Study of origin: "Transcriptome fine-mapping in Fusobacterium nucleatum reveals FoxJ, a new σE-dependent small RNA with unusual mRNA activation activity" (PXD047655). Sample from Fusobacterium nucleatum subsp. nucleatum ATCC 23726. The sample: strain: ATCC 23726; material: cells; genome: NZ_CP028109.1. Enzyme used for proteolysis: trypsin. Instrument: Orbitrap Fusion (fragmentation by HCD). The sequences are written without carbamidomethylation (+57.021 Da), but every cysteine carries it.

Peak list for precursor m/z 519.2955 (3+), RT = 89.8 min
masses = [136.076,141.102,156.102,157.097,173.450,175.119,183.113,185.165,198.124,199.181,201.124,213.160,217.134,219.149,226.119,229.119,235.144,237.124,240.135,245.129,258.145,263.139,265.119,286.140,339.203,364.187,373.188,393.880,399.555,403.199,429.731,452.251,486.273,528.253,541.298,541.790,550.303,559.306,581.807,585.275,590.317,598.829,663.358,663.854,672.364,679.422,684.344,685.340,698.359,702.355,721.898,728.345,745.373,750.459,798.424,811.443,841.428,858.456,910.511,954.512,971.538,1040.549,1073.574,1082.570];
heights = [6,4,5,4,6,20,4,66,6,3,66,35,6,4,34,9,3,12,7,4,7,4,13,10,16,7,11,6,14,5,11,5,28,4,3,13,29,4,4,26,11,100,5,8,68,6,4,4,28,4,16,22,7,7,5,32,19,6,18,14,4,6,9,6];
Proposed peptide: IVFPQILGENNRR
Confidence in the match: 0.99
Modifications: none; Chemical formula: C69H114N22O19; Mass error: +1.0 ppm; Intensity explained: 64%; Bonds covered: 9 of 12; Species: Fusobacterium nucleatum; Observed mass: 1554.865 Da
Assigned peaks:
m/z 175.119: y1
m/z 185.165: a2
m/z 198.124: internal PQ-CO
m/z 213.160: b2
m/z 217.134: internal FP-CO
m/z 226.119: internal PQ
m/z 245.129: internal FP
m/z 339.203: internal PQI
m/z 364.187: y6-H2O^2
m/z 373.188: y6^2
m/z 399.555: y10^3
m/z 429.731: y7^2
m/z 486.273: y8^2
m/z 541.298: y9-H2O^2
m/z 541.790: y9-NH3^2
m/z 550.303: y9^2
m/z 559.306: y4
m/z 590.317: y10-NH3^2
m/z 598.829: y10^2
m/z 663.358: y11-H2O^2
m/z 663.854: y11-NH3^2
m/z 672.364: y11^2
m/z 721.898: y12^2
m/z 728.345: y6-NH3
m/z 745.373: y6
m/z 841.428: y7-NH3
m/z 858.456: y7
m/z 954.512: y8-NH3
m/z 971.538: y8
m/z 1082.570: y9-NH3
Looks chimeric with: DIGVTYVILGHSER, charge 3, m/z 520.28; its peaks: b2 229.119, b3 286.140, y4 528.253, y5 585.275, y6 698.359, y7 811.443, y8 910.511, y9 1073.574